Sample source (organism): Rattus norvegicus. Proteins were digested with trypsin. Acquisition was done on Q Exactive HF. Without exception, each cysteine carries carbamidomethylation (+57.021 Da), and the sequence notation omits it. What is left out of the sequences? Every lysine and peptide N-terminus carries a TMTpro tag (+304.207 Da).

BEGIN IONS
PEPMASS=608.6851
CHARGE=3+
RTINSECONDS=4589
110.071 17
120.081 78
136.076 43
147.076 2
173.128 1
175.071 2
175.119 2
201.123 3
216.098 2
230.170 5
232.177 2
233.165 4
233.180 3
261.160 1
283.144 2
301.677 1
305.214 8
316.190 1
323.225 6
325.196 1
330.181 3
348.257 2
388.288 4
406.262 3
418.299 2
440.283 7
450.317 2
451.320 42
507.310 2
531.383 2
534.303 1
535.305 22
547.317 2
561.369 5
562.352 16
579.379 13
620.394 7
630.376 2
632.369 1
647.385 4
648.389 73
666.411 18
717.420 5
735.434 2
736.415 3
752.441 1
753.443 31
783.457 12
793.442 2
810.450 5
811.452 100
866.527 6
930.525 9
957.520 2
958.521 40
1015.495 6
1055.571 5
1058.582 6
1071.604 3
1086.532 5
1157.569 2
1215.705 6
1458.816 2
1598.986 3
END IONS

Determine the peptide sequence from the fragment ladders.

The precursor, m/z 608.6851 with charge state 3+, has neutral mass 1823.033 Da.

y series read C-terminus first; origin at water plus a proton (19.018):
y1 451.320: +432.302 = K(+304.21)
y2 579.379: +128.059 = Q
y3 666.411: +87.032 = S
y4 753.443: +87.032 = S
y5 866.527: +113.084 = L/I
Subtracting the last y ion from MH+: 957.51 = an unresolved gap

From a start of one proton (1.007), the b ions read from the N-terminal end:
b1 406.262: +405.255 = T with the terminal +304.21
b2 535.305: +129.043 = E
b3 648.389: +113.084 = L/I
b4 811.452: +163.063 = Y
b5 958.521: +147.069 = F
b6 1071.604: +113.083 = L/I

TELYFLSSQK matches; calculated mass 1823.033 Da. Telling L from I takes more than these masses.

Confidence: high
Fragment annotation:
- imm F, 120.081
- imm Y, 136.076
- int(SS-CO), 147.076
- int(LS-CO), 173.128
- int(SS), 175.071
- int(LS), 201.123
- int(SQ), 216.098
- int(FL-CO), 233.165
- int(FL), 261.160
- tag ion, 305.214
- y3-NH3++, 325.196
- b1, 406.262
- y1, 451.320
- b2, 535.305
- y2-H2O, 561.369
- y2-NH3, 562.352
- y2, 579.379
- a3, 620.394
- b3-H2O, 630.376
- b3, 648.389
- y3, 666.411
- y4-H2O, 735.434
- y4-NH3, 736.415
- y4, 753.443
- a4, 783.457
- b4-H2O, 793.442
- b4, 811.452
- y5, 866.527
- a5, 930.525
- b5, 958.521
- b6, 1071.604